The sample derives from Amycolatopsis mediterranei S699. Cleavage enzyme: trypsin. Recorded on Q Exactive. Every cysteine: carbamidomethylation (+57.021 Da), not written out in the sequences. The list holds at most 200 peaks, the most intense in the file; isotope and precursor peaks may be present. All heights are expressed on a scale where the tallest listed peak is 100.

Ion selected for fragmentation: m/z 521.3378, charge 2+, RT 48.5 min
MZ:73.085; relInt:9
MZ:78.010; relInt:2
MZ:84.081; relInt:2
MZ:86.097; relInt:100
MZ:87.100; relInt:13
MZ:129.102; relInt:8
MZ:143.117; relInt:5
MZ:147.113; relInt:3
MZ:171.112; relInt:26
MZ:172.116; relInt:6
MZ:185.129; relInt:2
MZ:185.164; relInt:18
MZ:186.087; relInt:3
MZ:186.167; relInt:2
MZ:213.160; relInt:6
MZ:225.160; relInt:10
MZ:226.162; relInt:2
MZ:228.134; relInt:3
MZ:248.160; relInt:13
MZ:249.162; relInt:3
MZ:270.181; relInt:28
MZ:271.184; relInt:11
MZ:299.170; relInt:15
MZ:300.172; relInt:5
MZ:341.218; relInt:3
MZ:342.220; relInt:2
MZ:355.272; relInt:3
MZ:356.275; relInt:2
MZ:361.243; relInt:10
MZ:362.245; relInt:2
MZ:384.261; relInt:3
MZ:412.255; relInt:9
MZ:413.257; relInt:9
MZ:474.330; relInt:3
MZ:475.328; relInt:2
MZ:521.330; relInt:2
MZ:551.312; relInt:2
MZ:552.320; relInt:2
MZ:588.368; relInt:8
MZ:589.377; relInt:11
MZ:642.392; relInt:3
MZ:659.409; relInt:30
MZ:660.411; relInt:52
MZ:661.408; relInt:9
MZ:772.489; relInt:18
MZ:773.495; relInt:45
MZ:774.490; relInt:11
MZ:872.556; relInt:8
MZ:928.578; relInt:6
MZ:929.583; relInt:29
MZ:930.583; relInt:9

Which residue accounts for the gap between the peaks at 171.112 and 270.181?
gap=99.069; residue=valine (V); residue mass=99.068

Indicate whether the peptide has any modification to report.
None to report.

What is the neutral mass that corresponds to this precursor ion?
1040.661 Da; that is (m/z − 1.00728) times 2.

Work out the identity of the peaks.
  147.113 y1+
  248.160 y2+
  361.243 y3+
  474.330 y4+
  588.368 y5+
  659.409 y6+
  772.489 y7+
  928.578 y9+
  171.112 b2+
  270.181 b3+
  129.102 y1-H2O+
  551.312 b6-NH3+
  143.117 a2+
  185.129 internal-IA
  185.164 internal-VI-CO
  186.087 internal-AN
  213.160 internal-VI
  228.134 internal-NL
  299.170 internal-IAN
  341.218 internal-NLL
  412.255 internal-IANL
  84.081 immonium K-NH3
  86.097 immonium L/I
  87.100 immonium L/I isotope
  172.116 b2+ isotope
  186.167 internal-VI-CO isotope
  249.162 y2+ isotope
  271.184 b3+ isotope
  300.172 internal-IAN isotope
  362.245 y3+ isotope

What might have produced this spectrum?
LGVIANLLTK [0.99]

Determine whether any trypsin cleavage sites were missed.
None.